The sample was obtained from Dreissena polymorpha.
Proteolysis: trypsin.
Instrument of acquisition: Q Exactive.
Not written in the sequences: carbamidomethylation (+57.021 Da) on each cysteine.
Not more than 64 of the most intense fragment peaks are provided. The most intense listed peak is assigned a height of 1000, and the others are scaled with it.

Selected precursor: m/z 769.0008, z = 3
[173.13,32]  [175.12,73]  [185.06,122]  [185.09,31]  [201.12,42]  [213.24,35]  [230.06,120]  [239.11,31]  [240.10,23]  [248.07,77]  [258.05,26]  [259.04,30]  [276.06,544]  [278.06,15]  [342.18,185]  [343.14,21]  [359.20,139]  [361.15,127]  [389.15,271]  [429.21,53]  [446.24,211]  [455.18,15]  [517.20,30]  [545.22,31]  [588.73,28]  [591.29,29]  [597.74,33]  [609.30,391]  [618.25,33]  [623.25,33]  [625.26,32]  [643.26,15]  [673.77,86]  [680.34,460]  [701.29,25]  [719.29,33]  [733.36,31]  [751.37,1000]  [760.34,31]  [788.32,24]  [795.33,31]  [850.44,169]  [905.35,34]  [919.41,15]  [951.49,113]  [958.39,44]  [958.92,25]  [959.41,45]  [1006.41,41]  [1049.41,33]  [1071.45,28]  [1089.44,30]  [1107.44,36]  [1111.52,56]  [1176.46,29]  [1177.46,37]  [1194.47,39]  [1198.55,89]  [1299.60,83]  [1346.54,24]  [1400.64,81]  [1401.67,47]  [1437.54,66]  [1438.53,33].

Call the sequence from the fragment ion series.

For precursor m/z 769.0008 and charge 3+: neutral mass 2303.981 Da.

y ladder, starting at 19.018 for water plus a proton, read from the C-terminus:
y1 175.12: +156.10 = R
y3 359.20: +184.08 = a gap consistent with P + S
y4 446.24: +87.04 = S
y5 609.30: +163.06 = Y
y6 680.34: +71.04 = A
y7 751.37: +71.03 = A
y8 850.44: +99.07 = V
y9 951.49: +101.05 = T
y10 1111.52: +160.03 = C(+57.02)
y11 1198.55: +87.03 = S
y12 1299.60: +101.05 = T
y13 1400.64: +101.04 = T
The last y ion falls 904.35 short of MH+, which corresponds to a gap, not read here

The b ladder begins at 1.007 (a proton) and is read from the N-terminus:
b2 276.06: +275.05 = a gap consistent with C(+57.02) + D
b3 389.15: +113.09 = L/I
b(n) 905.35: +516.20 = a gap, not read here
b(n) 1107.44: +202.09 = a gap consistent with A + M, or T + T
b(n) 1194.47: +87.03 = S

Partial sequence: [gap 275.05]L[gap 516.20]TTSCTVAAYS[gap 184.08]R. Leu and Ile weigh the same, so both are written L.

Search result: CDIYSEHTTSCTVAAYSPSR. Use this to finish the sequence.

- C[Carbamidomethyl]D: calculated 275.058, observed 275.05
- YSEH: calculated 516.197, observed 516.20
- PS: calculated 184.085, observed 184.08
Whole peptide: calculated 2303.979 Da, measured 2303.981.

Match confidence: 99%
Interpreted peaks:
* 173.13 = internal TV-CO
* 175.12 = y1
* 185.09 = internal SP
* 201.12 = internal TV
* 239.11 = internal HT
* 248.07 = a2
* 258.05 = b2-H2O
* 276.06 = b2
* 342.18 = y3-NH3
* 359.20 = y3
* 361.15 = a3
* 389.15 = b3
* 429.21 = y4-NH3
* 446.24 = y4
* 517.20 = internal YSEH
* 545.22 = b9-H2O²⁺
* 588.73 = b10-H2O²⁺
* 591.29 = y5-H2O
* 597.74 = b10²⁺
* 609.30 = y5
* 680.34 = y6
* 733.36 = y7-H2O
* 751.37 = y7
* 760.34 = y14-H2O²⁺
* 850.44 = y8
* 905.35 = b7
* 951.49 = y9
* 958.92 = y17²⁺
* 1089.44 = b9-H2O
* 1107.44 = b9
* 1111.52 = y10
* 1176.46 = b10-H2O
* 1177.46 = b10-H2O iso1
* 1194.47 = b10
* 1198.55 = y11
* 1299.60 = y12
* 1400.64 = y13
* 1437.54 = b12-H2O